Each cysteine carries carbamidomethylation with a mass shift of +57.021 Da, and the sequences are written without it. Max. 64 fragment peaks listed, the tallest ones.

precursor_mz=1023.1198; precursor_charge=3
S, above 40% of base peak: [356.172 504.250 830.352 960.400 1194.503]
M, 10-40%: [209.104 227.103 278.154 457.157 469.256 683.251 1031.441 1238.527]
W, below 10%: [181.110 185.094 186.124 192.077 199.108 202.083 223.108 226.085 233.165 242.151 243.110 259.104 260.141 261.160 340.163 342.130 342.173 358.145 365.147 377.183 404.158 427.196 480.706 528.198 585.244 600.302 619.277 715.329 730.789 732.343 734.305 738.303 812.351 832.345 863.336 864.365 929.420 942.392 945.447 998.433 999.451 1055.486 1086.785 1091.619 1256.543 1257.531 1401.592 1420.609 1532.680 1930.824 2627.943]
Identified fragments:
- y2 +MK, 278.154
- y4 +PE, 504.250
- y5 +D, 619.277
- y6 +D, 734.305
- y7 +E, 863.336
- y8 +P, 960.400
- y8^2, 480.706
- y9 +A, 1031.441
- y10 +Y, 1194.503
- b2 +AH, 209.104
- b3 +F, 356.172
- b4 +I, 469.256
- b5 +M, 600.302
- b6 +D, 715.329
- b7 +D, 830.352
- b9 +PA, 998.433
- b12 +GNS, 1256.543
- b14 +YL, 1532.680
- y2-H2O, 260.141
- y8-H2O, 942.392
- b7-H2O, 812.351
- b12-H2O, 1238.527
- b13-H2O, 1401.592
- a2, 181.110
- internal PE-CO, 199.108
- internal NS, 202.083
- internal PE, 227.103
- internal FI-CO, 233.165
- internal LQ, 242.151
- internal QN, 243.110
- internal GNS, 259.104
- internal FI, 261.160
- internal PAGN, 340.163
- internal PED, 342.130
- internal PEM, 358.145
- internal NSY, 365.147
- internal NVY, 377.183
- internal PAGNS, 427.196
- internal PEDD, 457.157
- internal PEDDPE, 683.251
Sequences that fit:
  AHFIMDDPAGNSYLQNVYAPEDDPEMK, 99%
PTMs: none; Chemical formula: C134H195N33O46S2; Mass error: +0.0 ppm; Source protein: Zinc finger protein ZPR1 (ZPR1, O75312); Species: Homo sapiens

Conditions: Taxon: Homo sapiens. The sample: strain: SupT1; material: whole-cell lysate; dataset: whole-cell proteome. The protease used was trypsin. These spectra were measured on Q Exactive. Fragments with a clear isotope pattern were recalculated as singly charged ions.